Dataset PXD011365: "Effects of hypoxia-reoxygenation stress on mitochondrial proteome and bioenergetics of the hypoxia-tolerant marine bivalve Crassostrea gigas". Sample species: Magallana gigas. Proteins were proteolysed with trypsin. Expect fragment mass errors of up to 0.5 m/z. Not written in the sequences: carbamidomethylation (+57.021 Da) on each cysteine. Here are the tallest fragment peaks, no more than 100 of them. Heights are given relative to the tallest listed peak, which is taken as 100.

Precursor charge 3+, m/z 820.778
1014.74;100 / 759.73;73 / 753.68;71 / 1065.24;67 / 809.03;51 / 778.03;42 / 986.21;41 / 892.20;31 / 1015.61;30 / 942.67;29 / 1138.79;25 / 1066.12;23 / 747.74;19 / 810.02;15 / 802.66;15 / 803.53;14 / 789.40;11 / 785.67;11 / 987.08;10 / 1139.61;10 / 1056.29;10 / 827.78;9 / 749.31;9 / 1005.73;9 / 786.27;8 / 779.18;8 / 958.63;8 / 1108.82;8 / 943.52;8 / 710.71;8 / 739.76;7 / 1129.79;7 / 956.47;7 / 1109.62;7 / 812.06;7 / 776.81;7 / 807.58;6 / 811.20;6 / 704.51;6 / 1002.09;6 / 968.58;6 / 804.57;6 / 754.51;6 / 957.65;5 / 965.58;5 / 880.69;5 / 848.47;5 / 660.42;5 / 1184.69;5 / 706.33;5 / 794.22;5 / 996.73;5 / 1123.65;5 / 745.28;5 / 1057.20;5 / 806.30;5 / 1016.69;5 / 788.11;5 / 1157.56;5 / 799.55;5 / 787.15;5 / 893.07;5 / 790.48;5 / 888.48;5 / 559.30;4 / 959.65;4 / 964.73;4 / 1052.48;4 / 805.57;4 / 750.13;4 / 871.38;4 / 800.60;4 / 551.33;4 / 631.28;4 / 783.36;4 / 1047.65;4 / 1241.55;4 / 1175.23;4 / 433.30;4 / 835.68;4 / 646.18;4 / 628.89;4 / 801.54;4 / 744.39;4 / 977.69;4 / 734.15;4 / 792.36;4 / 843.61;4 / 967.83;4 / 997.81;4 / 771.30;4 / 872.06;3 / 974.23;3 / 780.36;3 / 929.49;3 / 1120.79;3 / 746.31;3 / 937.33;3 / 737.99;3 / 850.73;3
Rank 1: LAFTGSTEVGQIVAQAAAQSNLKR
Conf.: confident, 99%
Alternatives: n/a
Modifications: none | Chemical formula: C106H178N32O35 | Monoisotopic mass: 2459.3132 Da | Matched intensity: 44% | Bonds covered: 11 of 23 | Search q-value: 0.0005 | Observed mass: 2459.312 Da | Residues the ladder does not order: L1-A2, Q11-V13, A14-Q15, A16-R24
Assigned peaks: 433.30 (b4), 749.31 (y14(2+)), 759.73 (y22(3+)), 778.03 (y15(2+)), 789.40 (b8-H2O), 790.48 (b8-H2O isotope), 827.78 (y16(2+)), 892.20 (y17(2+)), 942.67 (y18(2+)), 958.63 (y9), 959.65 (y9 isotope), 986.21 (y19(2+)), 1005.73 (y20-H2O(2+)), 1014.74 (y20(2+)), 1056.29 (y21-H2O(2+)), 1065.24 (y21(2+)), 1138.79 (y22(2+)), 1157.56 (y11)